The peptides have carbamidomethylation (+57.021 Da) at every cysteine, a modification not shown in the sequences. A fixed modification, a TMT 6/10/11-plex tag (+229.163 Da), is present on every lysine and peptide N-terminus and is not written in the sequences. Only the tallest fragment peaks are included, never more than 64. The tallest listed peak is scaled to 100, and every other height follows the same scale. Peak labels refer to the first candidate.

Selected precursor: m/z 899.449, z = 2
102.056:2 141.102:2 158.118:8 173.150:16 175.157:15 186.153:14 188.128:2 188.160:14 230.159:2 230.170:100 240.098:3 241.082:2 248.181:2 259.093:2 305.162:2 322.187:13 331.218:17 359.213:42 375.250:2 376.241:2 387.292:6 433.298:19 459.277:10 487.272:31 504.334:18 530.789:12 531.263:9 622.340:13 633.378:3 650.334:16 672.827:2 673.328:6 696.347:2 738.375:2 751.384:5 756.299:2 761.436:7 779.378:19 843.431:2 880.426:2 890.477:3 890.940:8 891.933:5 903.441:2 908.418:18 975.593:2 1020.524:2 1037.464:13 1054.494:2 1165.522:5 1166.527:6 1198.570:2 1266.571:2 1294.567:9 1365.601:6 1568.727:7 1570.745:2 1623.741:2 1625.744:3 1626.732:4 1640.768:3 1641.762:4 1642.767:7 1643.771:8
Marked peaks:
504.334 → y3
633.378 → y4
761.436 → y5
890.477 → y6
359.213 → b1
487.272 → b2
650.334 → b3
779.378 → b4
908.418 → b5
1037.464 → b6
1165.522 → b7
1294.567 → b8
331.218 → a1
459.277 → a2
622.340 → a3
751.384 → a4
880.426 → a5
1266.571 → a8
890.940 → p-17^2+
241.082 → int. EE-18
259.093 → int. EE
102.056 → imm. E
230.170 → cleaved tag
1166.527 → b7 isotope
Rank 1: EQYEEEQEGKA (prob. 0.99)
Mods: only the fixed ones
Chemical formula: C71[13C]8H122N16[15N]2O29
Calculated mass: 1796.8834 Da
Explained intensity: 62%
Cleavages seen: 8 of 10
Order taken from the database: G9-A11

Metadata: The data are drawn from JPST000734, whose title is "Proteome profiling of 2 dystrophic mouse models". The sample under study is from Mus musculus. Sample details: strain: C57BL/6 background; material: tibialis anterior muscle; health: mixed: healthy and Duchenne muscular dystrophy models; multiplexed genotypes: wild type, mdx, mdx52 (3 mice each); fraction: IEF fraction 18. Digestion was done with trypsin. Measured on Q Exactive (HCD).